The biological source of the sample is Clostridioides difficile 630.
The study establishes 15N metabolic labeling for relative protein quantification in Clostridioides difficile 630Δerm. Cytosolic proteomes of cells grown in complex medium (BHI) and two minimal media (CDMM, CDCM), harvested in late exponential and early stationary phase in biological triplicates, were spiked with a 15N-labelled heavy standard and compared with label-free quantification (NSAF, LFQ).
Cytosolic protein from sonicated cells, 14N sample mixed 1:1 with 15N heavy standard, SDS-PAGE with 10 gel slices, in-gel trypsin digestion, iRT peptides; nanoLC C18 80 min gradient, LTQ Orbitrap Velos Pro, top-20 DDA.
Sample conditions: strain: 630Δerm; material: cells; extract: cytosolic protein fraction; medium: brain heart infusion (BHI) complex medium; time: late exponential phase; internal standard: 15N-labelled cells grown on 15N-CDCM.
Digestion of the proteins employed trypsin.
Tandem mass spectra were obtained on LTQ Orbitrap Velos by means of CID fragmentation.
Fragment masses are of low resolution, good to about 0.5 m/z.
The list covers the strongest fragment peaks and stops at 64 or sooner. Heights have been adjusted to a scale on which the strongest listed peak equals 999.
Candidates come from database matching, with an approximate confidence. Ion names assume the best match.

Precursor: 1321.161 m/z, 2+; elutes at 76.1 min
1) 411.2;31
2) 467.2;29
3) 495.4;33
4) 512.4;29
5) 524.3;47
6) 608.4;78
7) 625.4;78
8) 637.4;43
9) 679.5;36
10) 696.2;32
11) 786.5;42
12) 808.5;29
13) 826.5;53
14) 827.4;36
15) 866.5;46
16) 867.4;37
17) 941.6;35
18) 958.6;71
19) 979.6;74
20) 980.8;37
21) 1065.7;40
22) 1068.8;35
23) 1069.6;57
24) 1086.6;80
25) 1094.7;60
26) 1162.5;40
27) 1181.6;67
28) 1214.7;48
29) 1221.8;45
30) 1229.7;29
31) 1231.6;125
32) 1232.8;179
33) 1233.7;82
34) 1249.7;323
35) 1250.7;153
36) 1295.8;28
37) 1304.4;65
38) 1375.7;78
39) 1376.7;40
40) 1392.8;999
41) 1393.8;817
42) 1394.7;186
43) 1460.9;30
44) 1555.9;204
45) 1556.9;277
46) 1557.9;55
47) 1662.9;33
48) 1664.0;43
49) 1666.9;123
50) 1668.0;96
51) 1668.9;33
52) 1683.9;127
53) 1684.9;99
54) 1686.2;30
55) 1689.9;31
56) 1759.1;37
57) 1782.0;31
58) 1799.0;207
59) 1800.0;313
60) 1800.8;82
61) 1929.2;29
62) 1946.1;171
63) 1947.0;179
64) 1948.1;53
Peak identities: 411.2 (y3 +TYK), 524.3 (y4 +L), 637.4 (y5 +I), 866.5 (y7 +ND), 979.6 (y8 +L), 1094.7 (y9 +D), 1181.6 (y10 +S), 1295.8 (y11 +N), 1392.8 (y12 +P), 1555.9 (y13 +Y), 1683.9 (y14 +Q), 1799.0 (y15 +D), 1946.1 (y16 +F), 1065.7 (y18++ +IA), 512.4 (b6), 625.4 (b7 +I), 958.6 (b10 +AFD), 1086.6 (b11 +Q), 1249.7 (b12 +Y), 1460.9 (b14 +PN), 1662.9 (b16 +SD), 1375.7 (y12-NH3), 1666.9 (y14-NH3), 495.4 (b6-NH3), 608.4 (b7-NH3), 679.5 (b8-NH3), 826.5 (b9-NH3), 941.6 (b10-NH3), 1068.8 (b11-H2O), 1069.6 (b11-NH3), 1231.6 (b12-H2O), 1232.8 (b12-NH3), 827.4 (b9-NH3 isotope), 980.8 (y8 isotope), 1233.7 (b12-NH3 isotope), 1250.7 (b12 isotope), 1376.7 (y12-NH3 isotope), 1393.8 (y12 isotope), 1668.0 (y14-NH3 isotope), 1684.9 (y14 isotope), 1947.0 (y16 isotope)
Candidate peptides:
1. GLGANVIAFDQYPNSDLNDILTYK	0.99
Modifications: none | Elemental formula: C119H181N29O39 | Calculated monoisotopic mass: 2640.3071 Da | Intensity explained: 76% | Backbone bonds with an ion: 15 of 23 | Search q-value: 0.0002 | Order taken from the database: G1-V6, N18-D19, T22-K24